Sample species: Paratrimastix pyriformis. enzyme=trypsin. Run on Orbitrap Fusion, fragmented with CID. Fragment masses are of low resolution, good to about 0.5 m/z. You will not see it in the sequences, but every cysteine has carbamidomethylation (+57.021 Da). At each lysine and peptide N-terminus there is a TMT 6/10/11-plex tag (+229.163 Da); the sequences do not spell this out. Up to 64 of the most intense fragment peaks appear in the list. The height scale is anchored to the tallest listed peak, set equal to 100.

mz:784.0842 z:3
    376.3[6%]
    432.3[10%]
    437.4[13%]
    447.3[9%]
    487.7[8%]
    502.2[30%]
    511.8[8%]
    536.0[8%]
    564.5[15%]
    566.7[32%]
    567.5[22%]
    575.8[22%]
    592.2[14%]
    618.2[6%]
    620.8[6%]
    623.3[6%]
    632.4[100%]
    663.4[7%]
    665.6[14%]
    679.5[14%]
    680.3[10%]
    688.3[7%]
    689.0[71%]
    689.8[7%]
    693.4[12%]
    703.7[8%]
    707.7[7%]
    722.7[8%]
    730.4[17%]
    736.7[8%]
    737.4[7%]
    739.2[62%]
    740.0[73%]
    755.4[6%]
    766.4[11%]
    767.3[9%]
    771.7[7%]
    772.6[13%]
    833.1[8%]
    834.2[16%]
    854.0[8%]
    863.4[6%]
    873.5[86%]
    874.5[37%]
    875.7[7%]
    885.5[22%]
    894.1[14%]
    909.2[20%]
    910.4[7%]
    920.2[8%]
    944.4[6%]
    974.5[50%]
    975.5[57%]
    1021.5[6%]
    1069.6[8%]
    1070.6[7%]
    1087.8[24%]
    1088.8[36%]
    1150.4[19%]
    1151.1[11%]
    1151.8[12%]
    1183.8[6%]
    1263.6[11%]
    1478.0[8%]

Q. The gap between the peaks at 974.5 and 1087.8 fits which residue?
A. Peak-to-peak difference 113.3; matches leucine or isoleucine (L/I), residue mass 113.1.

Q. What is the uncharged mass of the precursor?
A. In daltons, 2349.231, from (m/z − 1.00728) × 3.

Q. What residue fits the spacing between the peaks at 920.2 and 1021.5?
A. The gap equals 101.3 and corresponds to threonine (T), which has a residue mass of 101.0.

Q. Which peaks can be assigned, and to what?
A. y4 at 564.5, y5 at 663.4, y7 at 873.5, y7 2+ at 437.4, y8 at 974.5, y8 2+ at 487.7, y9 at 1087.8, y11 2+ at 665.6, b6 at 863.4, b6 2+ at 432.3, b7 at 920.2, b8 at 1021.5, b9 at 1150.4, b9 2+ at 575.8, b10 at 1263.6, b10 2+ at 632.4, b11 2+ at 689.0, b12 2+ at 739.2, b15 2+ at 894.1, b18 2+ at 1088.8, y9-H2O at 1069.6, b9-H2O 2+ at 566.7, b10-H2O 2+ at 623.3, b12-H2O 2+ at 730.4, y7 M+1 at 874.5

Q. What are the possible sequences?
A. MQADMGGTEILTPLVELFR
Probability: 99%
Other contenders: n/a

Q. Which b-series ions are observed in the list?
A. b6, b7, b8, b9, b10, b11, b12, b15 and b18.

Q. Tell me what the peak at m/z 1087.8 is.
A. The peak at m/z 1087.8 comes from y9, that is, the last 9 residues (LTPLVELFR), charge 1+.

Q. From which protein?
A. von Willebrand factor type A domain protein (PAPYR_627, A0ABQ8UXY9), residues 1102 to 1120.

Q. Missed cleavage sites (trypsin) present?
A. No missed cleavages.